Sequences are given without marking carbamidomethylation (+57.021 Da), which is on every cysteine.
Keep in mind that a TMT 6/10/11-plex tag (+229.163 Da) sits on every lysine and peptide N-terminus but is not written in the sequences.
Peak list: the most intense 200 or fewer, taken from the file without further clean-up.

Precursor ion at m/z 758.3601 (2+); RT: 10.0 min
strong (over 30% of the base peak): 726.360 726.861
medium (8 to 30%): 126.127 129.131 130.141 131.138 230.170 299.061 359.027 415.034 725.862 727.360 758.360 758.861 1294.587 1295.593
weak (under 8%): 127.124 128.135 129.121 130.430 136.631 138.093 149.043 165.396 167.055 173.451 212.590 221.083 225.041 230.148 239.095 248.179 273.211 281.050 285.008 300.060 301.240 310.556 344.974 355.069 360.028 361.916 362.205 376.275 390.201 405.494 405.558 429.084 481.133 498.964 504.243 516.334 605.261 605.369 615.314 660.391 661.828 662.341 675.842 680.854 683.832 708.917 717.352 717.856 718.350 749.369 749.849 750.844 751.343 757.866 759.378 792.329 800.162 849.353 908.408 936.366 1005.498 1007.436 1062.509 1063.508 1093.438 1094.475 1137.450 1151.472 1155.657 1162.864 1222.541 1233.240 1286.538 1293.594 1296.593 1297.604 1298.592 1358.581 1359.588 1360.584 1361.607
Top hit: CGGCQGSGM[Oxidation]K
Probability correct: 0.90
Calculated monoisotopic mass: 1514.7045 Da
Error: +0.7 ppm
Matched intensity: 57%
Measured neutral mass: 1514.706 Da
Residues the ladder does not order: C4-Q5, S7-M9
Identified fragments:
376.28  y1
390.20  b1
504.24  b3
792.33  b5
849.35  b6
516.33  y3-CH4SO
660.39  y5-CH4SO
1005.50  y8-CH4SO
362.21  a1
726.36  precursor-CH4SO++
749.85  precursor-NH3++
758.36  precursor++
230.17  intact tag
126.13  reporter
127.12  reporter
128.14  reporter
129.13  reporter
130.14  reporter
131.14  reporter
726.86  precursor-CH4SO++ iso1
727.36  precursor-CH4SO++ iso2
758.86  precursor++ iso1

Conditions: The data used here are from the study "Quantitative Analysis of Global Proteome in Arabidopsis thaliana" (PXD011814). This sample is of Arabidopsis thaliana origin. Sample conditions: material: seedling. Proteolytic enzyme: trypsin. Mass spectrometer: Q Exactive. Fragmentation method: HCD.